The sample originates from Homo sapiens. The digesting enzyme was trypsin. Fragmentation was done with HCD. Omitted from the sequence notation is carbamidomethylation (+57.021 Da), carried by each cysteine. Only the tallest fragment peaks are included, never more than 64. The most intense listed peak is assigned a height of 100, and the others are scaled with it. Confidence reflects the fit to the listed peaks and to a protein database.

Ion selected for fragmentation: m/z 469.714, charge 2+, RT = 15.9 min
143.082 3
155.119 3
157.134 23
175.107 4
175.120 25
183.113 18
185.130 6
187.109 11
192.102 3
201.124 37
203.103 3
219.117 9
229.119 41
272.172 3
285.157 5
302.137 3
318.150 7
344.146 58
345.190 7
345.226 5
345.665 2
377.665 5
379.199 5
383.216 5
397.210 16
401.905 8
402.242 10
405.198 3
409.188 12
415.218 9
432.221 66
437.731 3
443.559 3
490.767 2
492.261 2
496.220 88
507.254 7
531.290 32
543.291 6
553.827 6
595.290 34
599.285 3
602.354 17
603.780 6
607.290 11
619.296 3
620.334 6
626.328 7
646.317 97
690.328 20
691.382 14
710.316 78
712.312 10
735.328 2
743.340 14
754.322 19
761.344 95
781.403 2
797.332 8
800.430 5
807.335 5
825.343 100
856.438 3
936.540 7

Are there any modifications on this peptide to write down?
Yes. To be listed: oxidation on M7.

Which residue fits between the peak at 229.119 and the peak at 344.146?
Gap 115.027: aspartate (D), residue mass 115.027.

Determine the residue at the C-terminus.
The residue is arginine (R).

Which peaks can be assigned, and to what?
175.120 y1, 409.188 y3, 496.220 y4, 595.290 y5, 710.316 y6, 825.343 y7, 229.119 b2, 344.146 b3, 345.190 y3-CH4SO, 432.221 y4-CH4SO, 531.290 y5-CH4SO, 646.317 y6-CH4SO, 761.344 y7-CH4SO, 807.335 y7-H2O, 201.124 a2, 187.109 int VS, 302.137 int DVS

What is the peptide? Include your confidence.
  IDDVSSM[+15.9949]R (95%)

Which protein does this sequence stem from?
Kinase suppressor of Ras 1 (KSR1, Q8IVT5), residues 320 to 327.